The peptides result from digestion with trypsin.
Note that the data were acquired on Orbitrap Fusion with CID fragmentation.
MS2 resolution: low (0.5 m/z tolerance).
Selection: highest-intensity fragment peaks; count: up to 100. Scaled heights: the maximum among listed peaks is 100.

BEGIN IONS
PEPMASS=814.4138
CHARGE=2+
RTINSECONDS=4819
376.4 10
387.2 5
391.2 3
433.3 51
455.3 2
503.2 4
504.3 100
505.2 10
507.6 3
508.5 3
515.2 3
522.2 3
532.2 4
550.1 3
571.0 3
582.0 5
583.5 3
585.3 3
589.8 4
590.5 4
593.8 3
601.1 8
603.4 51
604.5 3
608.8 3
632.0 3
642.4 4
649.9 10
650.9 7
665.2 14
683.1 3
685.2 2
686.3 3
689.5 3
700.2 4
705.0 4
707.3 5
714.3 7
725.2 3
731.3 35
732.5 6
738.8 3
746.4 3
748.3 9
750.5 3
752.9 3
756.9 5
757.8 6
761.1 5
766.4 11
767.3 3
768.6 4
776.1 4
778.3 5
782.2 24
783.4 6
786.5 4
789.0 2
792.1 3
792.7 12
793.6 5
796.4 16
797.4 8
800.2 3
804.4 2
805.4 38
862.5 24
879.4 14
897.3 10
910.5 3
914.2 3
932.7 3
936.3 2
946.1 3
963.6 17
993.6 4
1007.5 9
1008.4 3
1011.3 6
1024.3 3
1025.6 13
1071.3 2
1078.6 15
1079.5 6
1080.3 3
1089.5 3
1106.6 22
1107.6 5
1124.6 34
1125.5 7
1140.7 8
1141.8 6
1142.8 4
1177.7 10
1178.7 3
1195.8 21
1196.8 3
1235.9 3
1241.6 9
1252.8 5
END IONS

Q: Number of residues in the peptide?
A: Length: 13 residues.

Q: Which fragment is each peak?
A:
504.3	y3
433.3	y2
603.4	y4
805.4	prec-H2O++
731.3	y5
1124.6	b10
862.5	y6
1106.6	b10-H2O
1195.8	b11
963.6	y7
1078.6	y8
665.2	b6
879.4	b8-H2O
1025.6	b9
766.4	b7
897.3	b8
1177.7	b11-H2O
376.4	y1
505.2	y3 iso1
1007.5	b9-H2O
1241.6	y9
748.3	b7-H2O
1125.5	b10 iso1
1079.5	y8 iso1
732.5	y5 iso1
387.2	b4
1196.8	b11 iso1
767.3	b7 iso1
522.2	a5
604.5	y4 iso1

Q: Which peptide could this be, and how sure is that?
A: LTGDYDTMQVAGK[TMT6plex] (confidence 0.99)

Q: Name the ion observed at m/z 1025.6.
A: Ion b9 is the peak at m/z 1025.6: the first 9 residues (LTGDYDTMQ), charge 1+.

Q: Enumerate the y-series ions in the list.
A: y1, y2, y3, y4, y5, y6, y7, y8 and y9.

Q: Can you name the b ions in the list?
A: b4, b6, b7, b8, b9, b10 and b11.